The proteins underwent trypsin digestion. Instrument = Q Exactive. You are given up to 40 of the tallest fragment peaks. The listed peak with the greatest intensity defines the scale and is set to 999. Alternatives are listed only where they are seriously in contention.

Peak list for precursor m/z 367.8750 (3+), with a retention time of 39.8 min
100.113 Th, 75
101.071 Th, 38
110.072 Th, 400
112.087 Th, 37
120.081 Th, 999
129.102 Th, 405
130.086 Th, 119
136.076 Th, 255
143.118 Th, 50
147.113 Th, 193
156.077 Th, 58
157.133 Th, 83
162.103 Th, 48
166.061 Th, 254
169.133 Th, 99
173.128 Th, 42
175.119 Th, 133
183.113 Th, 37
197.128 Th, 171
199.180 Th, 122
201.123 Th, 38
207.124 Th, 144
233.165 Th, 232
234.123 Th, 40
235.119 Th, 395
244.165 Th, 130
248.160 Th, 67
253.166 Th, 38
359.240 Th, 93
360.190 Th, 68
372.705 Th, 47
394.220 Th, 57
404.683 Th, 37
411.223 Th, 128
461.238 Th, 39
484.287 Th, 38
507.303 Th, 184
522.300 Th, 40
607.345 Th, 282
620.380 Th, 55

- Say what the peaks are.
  [(147.113, "y1 +K"), (248.160, "y2 +T"), (411.223, "y3 +Y"), (607.345, "y5 +PV"), (372.705, "y6^2+ +H"), (129.102, "y1-18"), (130.086, "y1-17"), (233.165, "a2"), (169.133, "int(PV-28)"), (197.128, "int(PV)"), (207.124, "int(PH-28)"), (235.119, "int(PH)"), (360.190, "int(PVY)"), (461.238, "int(PVYT)"), (110.072, "H immonium"), (120.081, "F immonium"), (136.076, "Y immonium")]

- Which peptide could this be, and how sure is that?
  FLPHPVYTK - firm, 99%

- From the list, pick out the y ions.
  y1, y2, y3, y5 and y6.

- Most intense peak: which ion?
  The identity of the m/z 120.081 peak is F immonium: the immonium ion of phenylalanine.

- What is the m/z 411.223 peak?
  The peak at m/z 411.223 belongs to y3, i.e. the last 3 residues (YTK), charge 1+.

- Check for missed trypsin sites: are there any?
  No, none.